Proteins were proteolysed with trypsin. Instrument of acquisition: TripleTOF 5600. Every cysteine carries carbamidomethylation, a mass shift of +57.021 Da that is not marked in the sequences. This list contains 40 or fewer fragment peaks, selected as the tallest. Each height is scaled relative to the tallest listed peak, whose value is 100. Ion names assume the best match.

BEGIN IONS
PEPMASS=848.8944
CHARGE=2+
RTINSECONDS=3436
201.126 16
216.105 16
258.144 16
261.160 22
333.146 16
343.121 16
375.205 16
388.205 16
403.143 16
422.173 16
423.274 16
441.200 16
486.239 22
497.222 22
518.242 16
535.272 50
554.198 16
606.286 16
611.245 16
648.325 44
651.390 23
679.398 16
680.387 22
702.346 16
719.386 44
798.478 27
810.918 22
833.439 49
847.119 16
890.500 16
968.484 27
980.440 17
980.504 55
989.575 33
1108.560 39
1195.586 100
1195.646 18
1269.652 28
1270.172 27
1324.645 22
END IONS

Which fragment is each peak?
258.144 → b3
422.173 → y3
518.242 → y4-NH3
535.272 → y4
719.386 → y6
833.439 → y7
980.504 → y8
1108.560 → y9
1195.586 → y10
1324.645 → y11

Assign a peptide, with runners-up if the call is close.
VGTDESQFNAILCSR
Confidence in the match: 90%